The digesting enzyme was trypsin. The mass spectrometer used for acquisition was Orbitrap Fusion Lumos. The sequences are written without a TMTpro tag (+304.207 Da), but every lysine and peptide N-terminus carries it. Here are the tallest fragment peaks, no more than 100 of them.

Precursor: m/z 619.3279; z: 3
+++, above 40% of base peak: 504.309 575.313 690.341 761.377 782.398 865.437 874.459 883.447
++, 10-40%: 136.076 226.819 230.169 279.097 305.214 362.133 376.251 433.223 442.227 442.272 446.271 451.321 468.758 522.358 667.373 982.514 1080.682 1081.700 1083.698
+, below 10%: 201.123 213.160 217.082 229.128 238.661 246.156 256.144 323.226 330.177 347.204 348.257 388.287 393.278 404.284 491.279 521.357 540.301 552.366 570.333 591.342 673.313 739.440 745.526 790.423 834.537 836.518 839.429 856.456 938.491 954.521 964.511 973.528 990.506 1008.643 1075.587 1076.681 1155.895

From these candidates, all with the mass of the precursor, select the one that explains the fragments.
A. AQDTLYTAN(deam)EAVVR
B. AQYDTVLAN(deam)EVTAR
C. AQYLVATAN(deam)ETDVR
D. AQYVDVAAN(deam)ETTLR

B = AQYDTVLAN(deam)EVTAR. Matches among the b and y ions: 2 for A, 14 for B, 3 for C and 3 for D.

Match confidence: 99%
Ions assigned: 136.08: imm(Y) | 201.12: int. TV | 213.16: int. VL | 217.08: int. DT | 229.13: y2-NH3+ | 246.16: y2+ | 279.10: int. YD | 305.21: whole tag | 330.18: y3-NH3+ | 347.20: y3+ | 348.26: a1+ | 376.25: b1+ | 446.27: y4+ | 504.31: b2+ | 575.31: y5+ | 667.37: b3+ | 673.31: y6-NH3+ | 690.34: y6+ | 761.38: y7+ | 782.40: b4+ | 856.46: y8-H2O+ | 865.44: b5-H2O+ | 874.46: y8+ | 883.45: b5+ | 954.52: a6+ | 964.51: b6-H2O+ | 973.53: y9+ | 982.51: b6+